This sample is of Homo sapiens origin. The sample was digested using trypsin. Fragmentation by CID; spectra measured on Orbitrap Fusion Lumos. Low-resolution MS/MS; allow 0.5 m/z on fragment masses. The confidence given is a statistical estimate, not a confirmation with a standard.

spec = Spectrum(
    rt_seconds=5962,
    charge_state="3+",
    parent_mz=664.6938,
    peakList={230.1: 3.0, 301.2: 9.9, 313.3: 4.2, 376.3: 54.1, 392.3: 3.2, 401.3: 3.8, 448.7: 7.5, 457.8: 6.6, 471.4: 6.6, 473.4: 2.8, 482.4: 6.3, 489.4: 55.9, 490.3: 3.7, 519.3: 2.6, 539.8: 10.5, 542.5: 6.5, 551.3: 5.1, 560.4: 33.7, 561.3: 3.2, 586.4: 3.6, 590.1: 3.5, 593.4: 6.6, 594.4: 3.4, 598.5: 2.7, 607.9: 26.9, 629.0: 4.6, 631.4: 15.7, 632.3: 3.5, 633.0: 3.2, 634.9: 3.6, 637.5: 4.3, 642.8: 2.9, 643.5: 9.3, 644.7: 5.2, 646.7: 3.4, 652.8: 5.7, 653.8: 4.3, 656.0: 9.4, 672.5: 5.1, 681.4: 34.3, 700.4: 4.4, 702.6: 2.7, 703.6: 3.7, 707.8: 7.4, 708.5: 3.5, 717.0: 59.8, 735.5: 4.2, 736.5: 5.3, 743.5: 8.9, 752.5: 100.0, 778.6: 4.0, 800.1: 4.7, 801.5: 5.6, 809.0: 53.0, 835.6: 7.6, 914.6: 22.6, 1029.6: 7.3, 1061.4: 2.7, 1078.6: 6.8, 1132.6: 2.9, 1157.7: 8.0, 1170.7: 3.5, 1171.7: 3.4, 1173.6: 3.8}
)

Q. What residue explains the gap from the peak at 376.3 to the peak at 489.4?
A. Observed 113.1, residue mass 113.1, matched to leucine or isoleucine (L/I).

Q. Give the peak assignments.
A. 752.5 = b13^2+ | 717.0 = b12^2+ | 489.4 = y2 | 376.3 = y1 | 809.0 = b14^2+ | 681.4 = b11^2+ | 560.4 = y3 | 607.9 = b10^2+ | 914.6 = b7 | 631.4 = y4 | 539.8 = y8^2+ | 301.2 = b1 | 743.5 = b13-H2O^2+ | 1157.7 = b9 | 835.6 = y6 | 1029.6 = b8 | 1078.6 = y8 | 471.4 = y2-H2O | 457.8 = b7^2+ | 482.4 = y7^2+ | 801.5 = b6 | 700.4 = b5 | 778.6 = y5 | 490.3 = y2 M+1 | 586.4 = b4 | 632.3 = y4 M+1 | 561.3 = y3 M+1

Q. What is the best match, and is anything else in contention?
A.
- [TMT6plex]-APGMNTIDQGM[Oxidation]AALK[TMT6plex], probability 99%

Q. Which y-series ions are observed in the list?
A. y1, y2, y3, y4, y5, y6, y7 and y8.